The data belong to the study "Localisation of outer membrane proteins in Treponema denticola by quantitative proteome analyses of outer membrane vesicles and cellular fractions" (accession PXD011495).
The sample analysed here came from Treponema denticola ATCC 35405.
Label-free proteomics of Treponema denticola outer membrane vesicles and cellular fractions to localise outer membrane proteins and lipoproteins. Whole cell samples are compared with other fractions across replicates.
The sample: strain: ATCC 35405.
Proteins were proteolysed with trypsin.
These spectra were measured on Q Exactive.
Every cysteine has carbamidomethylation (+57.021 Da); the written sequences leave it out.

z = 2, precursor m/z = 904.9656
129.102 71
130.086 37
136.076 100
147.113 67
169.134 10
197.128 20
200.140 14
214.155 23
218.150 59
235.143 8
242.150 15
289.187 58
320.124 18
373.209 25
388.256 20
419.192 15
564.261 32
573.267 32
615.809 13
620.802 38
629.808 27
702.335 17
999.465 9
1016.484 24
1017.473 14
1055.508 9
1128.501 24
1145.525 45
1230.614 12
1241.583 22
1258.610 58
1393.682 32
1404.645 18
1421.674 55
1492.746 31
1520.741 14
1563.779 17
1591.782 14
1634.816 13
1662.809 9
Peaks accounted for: 129.102 = y(1)-H2O; 130.086 = y(1)-NH3; 136.076 = immonium Y; 147.113 = y(1); 200.140 = y(2)-H2O; 214.155 = a(2); 218.150 = y(2); 242.150 = b(2); 289.187 = y(3); 388.256 = y(4); 564.261 = b(9)-H2O²⁺; 573.267 = b(9)²⁺; 620.802 = b(10)-H2O²⁺; 629.808 = b(10)²⁺; 702.335 = b(11)-H2O²⁺; 999.465 = b(8)-NH3; 1016.484 = b(8); 1128.501 = b(9)-NH3; 1145.525 = b(9); 1230.614 = a(10); 1241.583 = b(10)-NH3; 1258.610 = b(10); 1393.682 = a(11); 1404.645 = b(11)-NH3; 1421.674 = b(11); 1492.746 = a(12); 1520.741 = b(12); 1563.779 = a(13); 1591.782 = b(13); 1634.816 = a(14); 1662.809 = b(14)
Peptide: QLTCLREDELYVAAK, 99%
Mods: only the fixed ones | Monoisotopic mass: 1807.9138 Da | Precursor mass error: +1.6 ppm | Bond coverage: 8 of 14 | Protein: Pyridoxal 5'-phosphate synthase subunit PdxS (pdxS, Q73QI7) | Position in protein: 163-177 | Precursor neutral mass: 1807.917 Da | Residues the ladder does not order: Q1-L2, T3-D8